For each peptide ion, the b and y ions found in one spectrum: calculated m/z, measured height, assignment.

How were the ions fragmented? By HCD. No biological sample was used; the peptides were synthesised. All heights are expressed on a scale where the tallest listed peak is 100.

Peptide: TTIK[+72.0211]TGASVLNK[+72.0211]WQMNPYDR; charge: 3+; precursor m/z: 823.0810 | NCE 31
<pre>
- 175.12 / 66 <y1>
- 203.10 / 22 <b2>
- 227.11 / 6 <y3^2>
- 275.63 / 4 <y4^2>
- 290.15 / 13 <y2>
- 332.66 / 1 <y5^2>
- 416.72 / 1 <b8^2>
- 453.21 / 18 <y3>
- 462.21 / 3 <y7^2>
- 466.26 / 7 <b9^2>
- 516.30 / 17 <b4>
- 550.26 / 100 <y4>
- 617.35 / 12 <b5>
- 664.30 / 62 <y5>
- 674.37 / 6 <b6>
- 679.88 / 6 <b12^2>
- 745.41 / 10 <b7>
- 768.87 / 1 <y11^2>
- 772.92 / 1 <b13^2>
- 795.35 / 57 <y6>
- 836.95 / 2 <b14^2>
- 902.47 / 2 <b15^2>
- 923.40 / 70 <y7>
- 931.51 / 4 <b9>
- 976.47 / 1 <y16^2>
- 1109.48 / 58 <y8>
- 1158.64 / 3 <b11>
- 1309.60 / 9 <y9>
- 1358.75 / 6 <b12>
- 1423.64 / 10 <y10>
- 1536.73 / 1 <y11>
- 1672.89 / 1 <b14>
</pre>

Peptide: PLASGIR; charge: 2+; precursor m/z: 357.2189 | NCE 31
<pre>
- 175.12 / 10 <y1>
- 211.14 / 33 <b2>
- 216.63 / 1 <y4^2>
- 252.15 / 1 <y5^2>
- 282.18 / 12 <b3>
- 288.20 / 1 <y2>
- 308.69 / 1 <y6^2>
- 345.22 / 4 <y3>
- 369.21 / 1 <b4>
- 426.23 / 1 <b5>
- 432.26 / 19 <y4>
- 503.29 / 100 <y5>
- 539.32 / 1 <b6>
- 616.38 / 56 <y6>
</pre>

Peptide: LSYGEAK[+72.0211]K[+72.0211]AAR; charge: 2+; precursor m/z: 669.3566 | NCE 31
<pre>
- 175.12 / 25 <y1>
- 201.12 / 25 <b2>
- 246.16 / 23 <y2>
- 317.19 / 33 <y3>
- 359.22 / 5 <y5^2>
- 364.19 / 1 <b3>
- 394.73 / 4 <y6^2>
- 459.26 / 3 <y7^2>
- 487.77 / 4 <y8^2>
- 517.31 / 47 <y4>
- 550.25 / 2 <b5>
- 569.30 / 21 <y9^2>
- 582.30 / 1 <b10^2>
- 612.81 / 4 <y10^2>
- 621.29 / 6 <b6>
- 717.43 / 46 <y5>
- 788.46 / 69 <y6>
- 821.40 / 4 <b7>
- 917.51 / 31 <y7>
- 974.53 / 100 <y8>
- 1137.59 / 40 <y9>
- 1163.59 / 1 <b10>
- 1224.62 / 24 <y10>
</pre>

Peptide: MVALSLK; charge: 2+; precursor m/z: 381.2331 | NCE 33
<pre>
- 147.11 / 11 <y1>
- 260.20 / 2 <y2>
- 302.15 / 2 <b3>
- 347.23 / 100 <y3>
- 460.31 / 7 <y4>
- 630.42 / 15 <y6>
</pre>

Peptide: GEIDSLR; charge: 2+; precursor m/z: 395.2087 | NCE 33
<pre>
- 175.12 / 47 <y1>
- 187.07 / 28 <b2>
- 288.20 / 20 <y2>
- 300.16 / 2 <b3>
- 375.24 / 1 <y3>
- 603.35 / 100 <y5>
</pre>

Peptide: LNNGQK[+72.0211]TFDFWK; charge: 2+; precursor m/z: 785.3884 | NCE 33
<pre>
- 147.11 / 69 <y1>
- 228.13 / 73 <b2>
- 333.19 / 75 <y2>
- 342.18 / 7 <b3>
- 399.20 / 10 <b4>
- 480.26 / 59 <y3>
- 595.29 / 47 <y4>
- 742.36 / 58 <y5>
- 843.40 / 100 <y6>
- 1043.52 / 79 <y7>
- 1171.58 / 6 <y8>
- 1228.60 / 55 <y9>
- 1342.64 / 29 <y10>
</pre>

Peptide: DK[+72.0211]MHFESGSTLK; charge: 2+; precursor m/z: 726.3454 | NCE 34
<pre>
- 147.11 / 67 <y1>
- 260.20 / 33 <y2>
- 316.15 / 100 <b2>
- 361.24 / 15 <y3>
- 447.19 / 28 <b3>
- 503.25 / 45 <y9^2>
- 505.30 / 10 <y5>
- 568.77 / 15 <y10^2>
- 584.25 / 44 <b4>
- 592.33 / 32 <y6>
- 668.83 / 21 <y11^2>
- 721.37 / 44 <y7>
- 731.32 / 23 <b5>
- 860.36 / 37 <b6>
- 868.44 / 93 <y8>
- 947.39 / 14 <b7>
- 1004.41 / 19 <b8>
- 1005.50 / 62 <y9>
- 1091.45 / 21 <b9>
- 1136.54 / 39 <y10>
- 1192.49 / 12 <b10>
</pre>

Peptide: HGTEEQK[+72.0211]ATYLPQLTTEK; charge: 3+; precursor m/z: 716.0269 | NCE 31
<pre>
- 147.11 / 34 <y1>
- 195.09 / 10 <b2>
- 276.16 / 5 <y2>
- 377.20 / 3 <y3>
- 408.73 / 33 <y7^2>
- 425.18 / 8 <b4>
- 441.70 / 53 <b7^2>
- 465.27 / 3 <y8^2>
- 478.25 / 23 <y4>
- 527.74 / 11 <b9^2>
- 591.33 / 16 <y5>
- 682.28 / 20 <b6>
- 816.45 / 100 <y7>
- 882.40 / 11 <b7>
- 885.44 / 5 <b15^2>
- 929.53 / 20 <y8>
- 953.43 / 15 <b8>
- 976.50 / 1 <y16^2>
- 1054.48 / 12 <b9>
- 1092.59 / 9 <y9>
- 1193.64 / 9 <y10>
- 1217.54 / 12 <b10>
- 1264.68 / 4 <y11>
- 1330.63 / 2 <b11>
</pre>

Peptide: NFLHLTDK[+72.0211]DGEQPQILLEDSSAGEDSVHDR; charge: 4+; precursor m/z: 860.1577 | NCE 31
<pre>
- 175.12 / 100 <y1>
- 205.11 / 10 <y5^3>
- 262.12 / 5 <b2>
- 307.16 / 8 <y5^2>
- 375.20 / 3 <b3>
- 421.21 / 6 <b7^2>
- 427.20 / 12 <y3>
- 448.21 / 1 <b11^3>
- 457.70 / 8 <y8^2>
- 493.22 / 20 <y9^2>
- 512.26 / 88 <b4>
- 521.27 / 4 <b8^2>
- 523.25 / 15 <b13^3>
- 578.79 / 3 <b9^2>
- 613.31 / 37 <y5>
- 624.30 / 2 <y17^3>
- 625.35 / 26 <b5>
- 656.65 / 7 <y18^3>
- 671.82 / 14 <b11^2>
- 702.29 / 10 <y13^2>
- 726.39 / 15 <b6>
- 728.33 / 21 <y6>
- 758.83 / 11 <y14^2>
- 760.38 / 1 <b19^3>
- 815.37 / 29 <y15^2>
- 841.42 / 26 <b7>
- 857.37 / 5 <y7>
- 871.91 / 7 <y16^2>
- 914.40 / 15 <y8>
- 984.47 / 41 <y18^2>
- 1041.54 / 11 <b8>
- 1059.50 / 2 <y28^3>
- 1140.06 / 4 <b19^2>
- 1156.56 / 11 <b9>
- 1159.50 / 10 <y11>
- 1213.58 / 4 <b10>
- 1342.63 / 18 <b11>
- 1403.57 / 10 <y13>
- 1470.69 / 29 <b12>
- 1516.65 / 16 <y14>
- 1629.74 / 3 <y15>
- 1742.82 / 2 <y16>
</pre>

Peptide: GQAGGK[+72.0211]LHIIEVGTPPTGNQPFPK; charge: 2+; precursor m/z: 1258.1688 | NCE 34
<pre>
- 147.11 / 11 <y1>
- 186.09 / 5 <b2>
- 244.17 / 96 <y2>
- 257.12 / 4 <b3>
- 391.23 / 12 <y3>
- 488.29 / 50 <y4>
- 571.28 / 10 <b6>
- 684.37 / 8 <b7>
- 787.41 / 14 <y7>
- 821.43 / 74 <b8>
- 934.51 / 75 <b9>
- 985.51 / 12 <y9>
- 1047.59 / 39 <b10>
- 1082.56 / 100 <y10>
- 1176.64 / 38 <b11>
- 1183.61 / 6 <y11>
- 1240.63 / 28 <y12>
- 1275.71 / 25 <b12>
- 1332.73 / 9 <b13>
- 1339.70 / 14 <y13>
- 1433.77 / 24 <b14>
- 1468.74 / 11 <y14>
- 1581.83 / 24 <y15>
- 1694.91 / 10 <y16>
- 1831.97 / 8 <y17>
- 1899.99 / 6 <b19>
</pre>